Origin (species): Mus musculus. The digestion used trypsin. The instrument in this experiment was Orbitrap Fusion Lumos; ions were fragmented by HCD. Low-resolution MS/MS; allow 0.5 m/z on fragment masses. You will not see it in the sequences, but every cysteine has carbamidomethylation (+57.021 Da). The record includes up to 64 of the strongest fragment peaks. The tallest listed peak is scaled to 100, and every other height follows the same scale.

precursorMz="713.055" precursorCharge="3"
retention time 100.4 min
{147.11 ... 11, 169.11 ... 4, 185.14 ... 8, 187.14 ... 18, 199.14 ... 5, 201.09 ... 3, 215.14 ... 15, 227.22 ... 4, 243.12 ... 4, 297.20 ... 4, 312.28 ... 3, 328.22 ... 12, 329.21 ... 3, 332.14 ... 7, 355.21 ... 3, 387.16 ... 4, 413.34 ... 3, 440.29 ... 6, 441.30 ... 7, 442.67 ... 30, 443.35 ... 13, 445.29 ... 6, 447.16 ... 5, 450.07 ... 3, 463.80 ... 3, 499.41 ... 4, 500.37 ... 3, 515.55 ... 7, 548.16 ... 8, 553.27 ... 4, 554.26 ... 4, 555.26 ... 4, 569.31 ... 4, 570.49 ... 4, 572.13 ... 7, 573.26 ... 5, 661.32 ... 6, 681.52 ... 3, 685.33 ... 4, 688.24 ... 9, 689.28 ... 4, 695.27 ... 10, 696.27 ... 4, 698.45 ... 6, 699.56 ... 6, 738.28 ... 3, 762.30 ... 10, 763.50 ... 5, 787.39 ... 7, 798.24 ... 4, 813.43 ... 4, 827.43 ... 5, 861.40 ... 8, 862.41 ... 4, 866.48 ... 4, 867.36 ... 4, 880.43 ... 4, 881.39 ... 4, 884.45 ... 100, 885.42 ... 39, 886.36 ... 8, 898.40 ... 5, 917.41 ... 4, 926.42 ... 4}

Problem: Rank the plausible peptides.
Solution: TILLQEEANQIPVDQLGQK (confidence 99%)

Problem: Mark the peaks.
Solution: y1+ at 147.11; y3+ at 332.14; y4+ at 445.29; y6+ at 688.24; y7+ at 787.39; y8+ at 884.45; y8++ at 442.67; y9++ at 499.41; b2+ at 215.14; b3+ at 328.22; b4+ at 441.30; b5+ at 569.31; b6+ at 698.45; b7+ at 827.43; b8+ at 898.40; y8-H2O+ at 866.48; b8-H2O+ at 880.43; a2+ at 187.14; y6+ isotope at 689.28; y8+ isotope at 885.42

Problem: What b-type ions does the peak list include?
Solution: b2, b3, b4, b5, b6, b7 and b8.

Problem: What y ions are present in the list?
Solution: y1, y3, y4, y6, y7, y8 and y9.